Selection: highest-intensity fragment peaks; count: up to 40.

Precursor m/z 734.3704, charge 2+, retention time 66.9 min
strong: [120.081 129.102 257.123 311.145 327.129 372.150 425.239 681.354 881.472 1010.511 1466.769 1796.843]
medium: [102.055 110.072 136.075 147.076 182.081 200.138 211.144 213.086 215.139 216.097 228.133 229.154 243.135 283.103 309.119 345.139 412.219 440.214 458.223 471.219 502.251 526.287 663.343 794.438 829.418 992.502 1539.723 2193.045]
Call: ETNLESLPLVDTH [99%]
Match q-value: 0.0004
Organism: Mus musculus
Neutral mass: 1466.726 Da
Peak identities:
- 102.055: a1+
- 110.072: Imm-H
- 200.138: int. NL-CO
- 211.144: int. LP
- 213.086: b2-H2O+
- 215.139: int. LE-CO
- 216.097: int. TN
- 228.133: int. NL
- 243.135: int. LE
- 257.123: y2+
- 327.129: b3-H2O+
- 345.139: b3+
- 372.150: y3+
- 425.239: int. PLVD
- 440.214: b4-H2O+
- 458.223: b4+
- 471.219: y4+
- 526.287: int. PLVDT
- 663.343: y6-H2O+
- 681.354: y6+
- 794.438: y7+
- 881.472: y8+
- 992.502: y9-H2O+
- 1010.511: y9+

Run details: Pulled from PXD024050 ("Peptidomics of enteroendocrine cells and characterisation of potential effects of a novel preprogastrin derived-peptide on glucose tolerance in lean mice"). The sample derives from Mus musculus. No enzymatic digestion preceded the measurement of these peptides. The instrument in this experiment was Q Exactive.